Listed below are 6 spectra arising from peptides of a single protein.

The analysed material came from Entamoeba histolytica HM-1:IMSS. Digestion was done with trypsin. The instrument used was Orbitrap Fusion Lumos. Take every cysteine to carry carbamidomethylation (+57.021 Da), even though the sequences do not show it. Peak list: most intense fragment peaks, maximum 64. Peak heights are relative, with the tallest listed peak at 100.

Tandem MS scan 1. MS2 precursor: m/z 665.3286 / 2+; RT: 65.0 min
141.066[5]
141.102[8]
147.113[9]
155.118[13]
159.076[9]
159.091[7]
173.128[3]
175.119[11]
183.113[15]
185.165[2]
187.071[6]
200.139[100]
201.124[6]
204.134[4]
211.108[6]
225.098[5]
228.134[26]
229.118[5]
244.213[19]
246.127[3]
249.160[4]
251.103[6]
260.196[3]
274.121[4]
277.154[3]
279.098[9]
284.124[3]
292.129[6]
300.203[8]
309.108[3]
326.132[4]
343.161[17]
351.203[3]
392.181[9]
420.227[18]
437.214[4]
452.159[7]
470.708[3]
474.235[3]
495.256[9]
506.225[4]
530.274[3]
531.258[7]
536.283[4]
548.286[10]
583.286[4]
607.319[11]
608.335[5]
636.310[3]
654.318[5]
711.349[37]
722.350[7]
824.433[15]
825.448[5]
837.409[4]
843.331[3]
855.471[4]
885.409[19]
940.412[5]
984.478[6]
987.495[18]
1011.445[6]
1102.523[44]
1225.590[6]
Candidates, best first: {"NIDYIYQCLK": "99%"}
Peak identities:
200.139,a(2)
1102.523,y(8)
711.349,y(5)
228.134,b(2)
987.495,y(7)
420.227,y(3)
343.161,b(3)
824.433,y(6)
548.286,y(4)
147.113,y(1)
279.098,internal-DY
392.181,internal-IDY
452.159,internal-YQC
531.258,y(4)-NH3
292.129,internal-YQ
211.108,b(2)-NH3
201.124,internal-ID-CO
251.103,internal-DY-CO
229.118,internal-ID
274.121,internal-CL
506.225,b(4)
249.160,internal-YI-CO
326.132,b(3)-NH3
530.274,y(4)-H2O
260.196,y(2)
246.127,internal-CL-CO
277.154,internal-YI

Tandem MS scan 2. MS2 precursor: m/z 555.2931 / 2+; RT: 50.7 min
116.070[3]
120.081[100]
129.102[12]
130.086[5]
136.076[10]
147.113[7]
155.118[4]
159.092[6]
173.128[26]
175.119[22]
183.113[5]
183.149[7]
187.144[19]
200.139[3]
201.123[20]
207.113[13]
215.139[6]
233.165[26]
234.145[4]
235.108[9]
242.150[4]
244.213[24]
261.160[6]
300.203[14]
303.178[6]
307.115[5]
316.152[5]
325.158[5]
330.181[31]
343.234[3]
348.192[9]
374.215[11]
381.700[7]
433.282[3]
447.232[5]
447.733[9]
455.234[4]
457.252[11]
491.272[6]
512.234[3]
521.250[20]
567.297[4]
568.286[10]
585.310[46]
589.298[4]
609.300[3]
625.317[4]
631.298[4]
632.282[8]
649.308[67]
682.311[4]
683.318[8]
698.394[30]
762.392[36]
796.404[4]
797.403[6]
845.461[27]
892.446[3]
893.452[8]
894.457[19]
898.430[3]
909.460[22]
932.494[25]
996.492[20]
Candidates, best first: {"LSFIQM[+15.9949]AQR": "99%"}
Peak identities:
120.081,immonium F
649.308,y(5)
585.310,y(5)-CH4SO
762.392,y(6)
330.181,b(3)-H2O
698.394,y(6)-CH4SO
845.461,y(7)-CH4SO
173.128,a(2)
233.165,internal-FI-CO
932.494,y(8)-CH4SO
909.460,y(7)
175.119,y(1)
521.250,y(4)
996.492,y(8)
201.123,b(2)
207.113,internal-SF-CO
374.215,y(3)
457.252,y(4)-CH4SO
235.108,internal-SF
348.192,b(3)
632.282,y(5)-NH3
381.700,y(6)++
303.178,y(2)
261.160,internal-FI
183.113,b(2)-H2O
325.158,y(5)++
242.150,internal-IQ
455.234,y(7)++

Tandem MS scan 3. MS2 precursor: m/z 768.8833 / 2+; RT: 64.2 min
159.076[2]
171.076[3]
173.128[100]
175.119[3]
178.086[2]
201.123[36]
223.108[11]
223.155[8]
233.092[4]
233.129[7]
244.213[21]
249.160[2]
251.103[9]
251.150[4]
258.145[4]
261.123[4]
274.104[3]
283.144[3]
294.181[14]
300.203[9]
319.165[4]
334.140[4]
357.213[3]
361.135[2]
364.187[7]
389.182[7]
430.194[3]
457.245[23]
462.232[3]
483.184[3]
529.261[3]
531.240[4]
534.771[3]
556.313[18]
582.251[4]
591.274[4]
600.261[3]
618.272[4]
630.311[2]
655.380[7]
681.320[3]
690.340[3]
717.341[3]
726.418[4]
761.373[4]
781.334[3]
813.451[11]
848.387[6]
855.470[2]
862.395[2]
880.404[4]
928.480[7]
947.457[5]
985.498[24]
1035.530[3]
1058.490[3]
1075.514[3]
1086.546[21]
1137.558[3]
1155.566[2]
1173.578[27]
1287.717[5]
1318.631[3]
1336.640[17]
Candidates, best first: {"SIYSTGDSAVVYFK": "99%"}
Peak identities:
173.128,a(2)
201.123,b(2)
1173.578,y(11)
985.498,y(9)
457.245,y(3)
1086.546,y(10)
556.313,y(4)
1336.640,y(12)
294.181,y(2)
223.108,internal-YS-CO
813.451,y(7)
251.103,internal-YS
364.187,b(3)
655.380,y(5)
928.480,y(8)
233.092,internal-YS-H2O
258.145,internal-SAV
591.274,b(6)-H2O
726.418,y(6)
1318.631,y(12)-H2O
534.771,y(10)-H2O++
274.104,internal-TGD
357.213,internal-SAVV
361.135,internal-STGD
159.076,internal-TG
1155.566,y(11)-H2O

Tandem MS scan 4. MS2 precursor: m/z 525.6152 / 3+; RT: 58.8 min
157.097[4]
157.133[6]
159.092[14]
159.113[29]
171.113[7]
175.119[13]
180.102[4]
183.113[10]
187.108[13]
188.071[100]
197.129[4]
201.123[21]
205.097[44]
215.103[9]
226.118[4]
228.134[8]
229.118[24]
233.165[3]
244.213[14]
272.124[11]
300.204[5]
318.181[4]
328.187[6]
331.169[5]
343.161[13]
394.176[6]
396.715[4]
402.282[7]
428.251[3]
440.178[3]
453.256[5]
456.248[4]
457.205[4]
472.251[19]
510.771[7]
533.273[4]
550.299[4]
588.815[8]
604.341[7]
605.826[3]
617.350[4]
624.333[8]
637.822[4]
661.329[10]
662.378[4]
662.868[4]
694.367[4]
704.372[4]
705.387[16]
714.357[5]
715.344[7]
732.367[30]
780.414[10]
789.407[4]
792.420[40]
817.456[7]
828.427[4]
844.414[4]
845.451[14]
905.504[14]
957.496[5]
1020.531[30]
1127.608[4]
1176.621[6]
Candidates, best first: {"LDVAGVDLSTSDVKR": "90%"}
Peak identities:
792.420,y(7)
1020.531,y(9)
229.118,b(2)
201.123,a(2)
705.387,y(6)
905.504,y(8)
175.119,y(1)
343.161,internal-DVAG
272.124,internal-GVD
588.815,y(11)++
624.333,y(12)++
228.134,internal-VAG
604.341,y(5)
510.771,y(9)++
402.282,y(3)
1176.621,y(11)
328.187,b(3)
453.256,y(8)++
396.715,y(7)++
456.248,b(5)
428.251,a(5)

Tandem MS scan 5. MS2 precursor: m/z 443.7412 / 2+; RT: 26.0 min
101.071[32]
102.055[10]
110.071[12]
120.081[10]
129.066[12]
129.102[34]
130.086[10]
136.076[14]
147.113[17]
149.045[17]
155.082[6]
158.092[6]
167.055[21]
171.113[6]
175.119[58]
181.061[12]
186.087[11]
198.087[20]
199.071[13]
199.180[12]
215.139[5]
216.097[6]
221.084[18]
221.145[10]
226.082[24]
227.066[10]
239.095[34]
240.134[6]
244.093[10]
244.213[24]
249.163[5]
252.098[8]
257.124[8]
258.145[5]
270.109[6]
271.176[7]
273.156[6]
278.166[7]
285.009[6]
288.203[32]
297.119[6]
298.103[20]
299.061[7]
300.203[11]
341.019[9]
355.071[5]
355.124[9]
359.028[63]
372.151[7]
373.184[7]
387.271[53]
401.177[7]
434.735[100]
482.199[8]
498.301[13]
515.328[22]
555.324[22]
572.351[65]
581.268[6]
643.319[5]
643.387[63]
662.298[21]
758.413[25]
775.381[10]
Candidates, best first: {"QDAGQVIR": "99%"}
Peak identities:
434.735,precursor-H2O++
572.351,y(5)
643.387,y(6)
175.119,y(1)
387.271,y(3)
101.071,a(1)
288.203,y(2)
758.413,y(7)
226.082,b(2)-H2O
515.328,y(4)
555.324,y(5)-NH3
298.103,b(3)-NH3
498.301,y(4)-NH3
129.066,internal-AG
186.087,internal-GQ
227.066,b(2)-NH3
244.093,b(2)
355.124,b(4)-NH3
257.124,internal-AGQ
482.199,b(5)-H2O
372.151,b(4)
271.176,y(2)-NH3
278.166,y(5)-NH3++
216.097,a(2)
297.119,b(3)-H2O
158.092,y(1)-NH3
581.268,b(6)-H2O

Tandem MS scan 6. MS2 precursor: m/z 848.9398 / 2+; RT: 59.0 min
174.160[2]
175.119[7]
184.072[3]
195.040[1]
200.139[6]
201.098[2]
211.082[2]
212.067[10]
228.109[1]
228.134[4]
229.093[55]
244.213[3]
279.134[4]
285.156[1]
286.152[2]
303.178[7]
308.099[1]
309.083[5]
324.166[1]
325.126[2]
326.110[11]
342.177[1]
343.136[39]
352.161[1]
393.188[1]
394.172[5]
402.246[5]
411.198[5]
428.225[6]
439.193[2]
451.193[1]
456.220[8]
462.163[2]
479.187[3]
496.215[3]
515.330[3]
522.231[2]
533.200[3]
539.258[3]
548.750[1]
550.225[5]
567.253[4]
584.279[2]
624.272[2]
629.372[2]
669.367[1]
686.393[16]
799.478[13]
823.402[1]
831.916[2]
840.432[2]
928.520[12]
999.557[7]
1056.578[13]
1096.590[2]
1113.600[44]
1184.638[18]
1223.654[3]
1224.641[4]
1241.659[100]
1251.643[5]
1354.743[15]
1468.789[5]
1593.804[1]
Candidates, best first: {"NNNIGAGGAELGNLVQR": "99%"}
Peak identities:
1241.659,y(13)
229.093,b(2)
1113.600,y(11)
343.136,b(3)
1184.638,y(12)
686.393,y(6)
1354.743,y(14)
1056.578,y(10)
799.478,y(7)
928.520,y(8)
326.110,b(3)-NH3
212.067,b(2)-NH3
456.220,b(4)
303.178,y(2)
999.557,y(9)
175.119,y(1)
428.225,a(4)
200.139,internal-NI-CO
402.246,y(3)
1468.789,y(15)
1224.641,y(13)-NH3
228.134,internal-NI
567.253,b(6)-NH3
1223.654,y(13)-H2O
496.215,b(5)-NH3
515.330,y(4)
325.126,b(3)-H2O
629.372,y(5)
624.272,b(7)-NH3
286.152,y(2)-NH3
201.098,a(2)
840.432,precursor-NH3++
439.193,b(4)-NH3
584.279,b(6)
211.082,b(2)-H2O
285.156,internal-NIG
342.177,internal-NNI
669.367,y(6)-NH3

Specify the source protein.
Leucine-rich repeat containing protein (EHI_177990, C4M553).

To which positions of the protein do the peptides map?
NIDYIYQCLK (149-158), LSFIQMAQR (237-245), SIYSTGDSAVVYFK (293-306), QDAGQVIR (548-555), NNNIGAGGAELGNLVQR (570-586), LDVAGVDLSTSDVKR (654-668).

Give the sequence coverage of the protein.
Coverage 8% (73/883 residues).